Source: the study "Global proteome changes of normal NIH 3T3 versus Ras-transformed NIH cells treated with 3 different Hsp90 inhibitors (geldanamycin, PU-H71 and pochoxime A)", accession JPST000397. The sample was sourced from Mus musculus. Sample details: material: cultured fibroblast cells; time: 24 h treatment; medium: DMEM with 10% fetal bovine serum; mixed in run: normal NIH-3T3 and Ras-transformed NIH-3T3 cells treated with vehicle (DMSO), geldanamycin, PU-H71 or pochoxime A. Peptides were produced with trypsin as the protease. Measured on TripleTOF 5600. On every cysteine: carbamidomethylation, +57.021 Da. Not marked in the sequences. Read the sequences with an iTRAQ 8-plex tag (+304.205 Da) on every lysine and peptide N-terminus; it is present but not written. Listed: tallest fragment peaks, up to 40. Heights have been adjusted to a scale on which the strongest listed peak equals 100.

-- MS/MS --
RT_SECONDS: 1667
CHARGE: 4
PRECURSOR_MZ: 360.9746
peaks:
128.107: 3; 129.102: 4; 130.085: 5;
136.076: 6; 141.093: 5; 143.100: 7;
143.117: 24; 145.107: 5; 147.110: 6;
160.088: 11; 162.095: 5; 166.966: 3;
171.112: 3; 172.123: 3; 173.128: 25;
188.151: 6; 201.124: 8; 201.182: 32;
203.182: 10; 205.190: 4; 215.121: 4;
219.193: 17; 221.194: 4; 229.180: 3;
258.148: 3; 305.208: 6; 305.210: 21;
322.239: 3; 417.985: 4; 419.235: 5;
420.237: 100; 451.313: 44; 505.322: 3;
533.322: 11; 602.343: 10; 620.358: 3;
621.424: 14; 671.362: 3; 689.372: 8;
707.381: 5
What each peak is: y1 +K (451.31) | y3 +GL (621.42) | b1 +D (420.24) | b2 +I (533.32) | b3 +S (620.36) | b4 +S (707.38) | b3-H2O (602.34) | b4-H2O (689.37) | a2 (505.32) | int. IG-CO (143.12) | int. IG (171.11) | int. IS-CO (173.13) | int. IS (201.12) | tag ion (305.21)
Matches:
  DISSIGLK, probability 99%
Mods: only the fixed ones | Chemical formula: C50[13C]14H113N15[15N]2O19 | Intensity explained: 63% | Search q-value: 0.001 | From protein: Cullin-associated NEDD8-dissociated protein 1 (Cand1, Q6ZQ38) | Protein positions: 104-111 | Neutral mass: 1439.869 Da | Order not shown by the fragments: G6-L7